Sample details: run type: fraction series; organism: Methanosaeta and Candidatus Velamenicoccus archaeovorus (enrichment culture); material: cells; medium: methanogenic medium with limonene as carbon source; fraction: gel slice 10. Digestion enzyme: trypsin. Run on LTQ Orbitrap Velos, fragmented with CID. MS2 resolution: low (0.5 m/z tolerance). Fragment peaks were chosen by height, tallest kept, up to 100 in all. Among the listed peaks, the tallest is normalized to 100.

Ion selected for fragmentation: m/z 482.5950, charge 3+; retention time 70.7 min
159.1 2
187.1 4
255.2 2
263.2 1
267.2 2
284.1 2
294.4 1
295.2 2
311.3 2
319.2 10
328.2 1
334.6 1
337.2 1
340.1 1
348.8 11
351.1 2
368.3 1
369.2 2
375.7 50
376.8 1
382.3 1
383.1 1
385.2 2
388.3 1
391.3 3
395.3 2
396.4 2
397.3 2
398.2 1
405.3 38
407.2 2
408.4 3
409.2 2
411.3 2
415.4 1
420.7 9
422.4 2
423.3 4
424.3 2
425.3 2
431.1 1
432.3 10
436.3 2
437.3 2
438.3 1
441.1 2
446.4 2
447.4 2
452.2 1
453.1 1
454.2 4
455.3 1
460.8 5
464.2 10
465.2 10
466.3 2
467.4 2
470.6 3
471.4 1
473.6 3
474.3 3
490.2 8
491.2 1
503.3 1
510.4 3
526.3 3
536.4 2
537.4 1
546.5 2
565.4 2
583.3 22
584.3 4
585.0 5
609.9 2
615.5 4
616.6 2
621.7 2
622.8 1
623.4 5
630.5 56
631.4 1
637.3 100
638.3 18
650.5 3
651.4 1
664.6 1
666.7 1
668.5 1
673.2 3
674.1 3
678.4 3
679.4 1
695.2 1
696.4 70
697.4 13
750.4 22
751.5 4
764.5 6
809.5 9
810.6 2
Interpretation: VSPELGLIFDPMK - very strong, 99%
Mods: none
Calculated monoisotopic mass: 1444.7636 Da
Mass error: -0.3 ppm
Bonds covered: 8 of 12
Neutral mass: 1444.763 Da
Residues the ladder does not order: V1-S2, P3-L5, D10-P11
Interpreted peaks: 187.1 b2, 319.2 y5++, 348.8 b7++, 375.7 y6++, 405.3 b8++, 432.3 y7++, 460.8 y8++, 490.2 y4, 491.2 y4 iso1, 526.3 b5, 583.3 b6, 584.3 b6 iso1, 585.0 b11++, 630.5 y11++, 637.3 y5, 638.3 y5 iso1, 650.5 b12++, 696.4 b7, 697.4 b7 iso1, 750.4 y6, 751.5 y6 iso1, 809.5 b8, 810.6 b8 iso1